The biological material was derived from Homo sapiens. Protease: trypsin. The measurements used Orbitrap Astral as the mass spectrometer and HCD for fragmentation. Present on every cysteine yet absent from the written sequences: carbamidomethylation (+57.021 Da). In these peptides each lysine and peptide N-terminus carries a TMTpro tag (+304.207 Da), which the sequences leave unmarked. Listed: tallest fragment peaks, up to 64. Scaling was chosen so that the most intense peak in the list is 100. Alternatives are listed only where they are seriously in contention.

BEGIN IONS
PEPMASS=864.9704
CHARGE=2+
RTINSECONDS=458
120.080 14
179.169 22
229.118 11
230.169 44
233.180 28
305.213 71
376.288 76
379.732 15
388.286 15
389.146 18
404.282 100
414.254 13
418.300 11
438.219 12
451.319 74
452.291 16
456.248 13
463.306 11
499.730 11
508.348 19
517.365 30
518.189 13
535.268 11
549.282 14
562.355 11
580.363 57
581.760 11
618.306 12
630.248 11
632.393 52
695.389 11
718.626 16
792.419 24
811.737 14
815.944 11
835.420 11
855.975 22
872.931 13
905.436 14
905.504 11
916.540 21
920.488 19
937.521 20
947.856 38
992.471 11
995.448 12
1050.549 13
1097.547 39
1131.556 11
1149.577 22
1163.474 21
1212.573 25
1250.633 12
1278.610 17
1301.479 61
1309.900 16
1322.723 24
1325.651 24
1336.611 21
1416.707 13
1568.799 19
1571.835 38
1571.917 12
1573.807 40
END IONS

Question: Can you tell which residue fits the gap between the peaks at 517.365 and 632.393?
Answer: Peak-to-peak difference 115.028; matches aspartate (D), residue mass 115.027.

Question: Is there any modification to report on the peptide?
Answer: No modifications to list.

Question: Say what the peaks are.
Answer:
* 451.319 = y1 +K
* 580.363 = y2 +E
* 695.389 = y3 +D
* 937.521 = y5 +LE
* 1097.547 = y6 +C
* 549.282 = y6^2+
* 1212.573 = y7 +D
* 1325.651 = y8 +I
* 404.282 = b1 +V
* 517.365 = b2 +I
* 632.393 = b3 +D
* 792.419 = b4 +C
* 905.504 = b5 +L
* 1149.577 = b7 +ED
* 1278.610 = b8 +E
* 562.355 = y2-18
* 920.488 = y5-17
* 1131.556 = b7-18
* 376.288 = a1
* 229.118 = internal ID
* 389.146 = internal IDC
* 518.189 = internal DCLE
* 305.213 = cleaved tag

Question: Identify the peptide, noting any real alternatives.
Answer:
#1 VIDCLEDEK, confident

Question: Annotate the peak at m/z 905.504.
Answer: m/z 905.504 is b5: the first 5 residues (VIDCL), charge 1+.

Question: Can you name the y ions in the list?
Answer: y1, y2, y3, y5, y6, y7 and y8.

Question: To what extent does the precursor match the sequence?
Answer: A theoretical m/z of 864.9703 puts the error at +0.1 ppm.

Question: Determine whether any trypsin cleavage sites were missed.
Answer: None were missed.